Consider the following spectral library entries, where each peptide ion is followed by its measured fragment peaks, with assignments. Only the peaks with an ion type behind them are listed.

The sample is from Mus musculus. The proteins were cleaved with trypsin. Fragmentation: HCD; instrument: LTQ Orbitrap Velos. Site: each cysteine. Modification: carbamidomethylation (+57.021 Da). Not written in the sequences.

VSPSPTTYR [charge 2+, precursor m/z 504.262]
70.066 999 immonium P
72.081 360 immonium V
136.077 127 immonium Y
158.094 114 y1-NH3
159.113 313 a2
175.119 460 y1
187.108 148 b2
319.171 480 y5 2+
439.224 94 y3
540.270 187 y4
637.329 783 y5
724.356 270 y6
821.406 213 y7
Confidence in the match: confident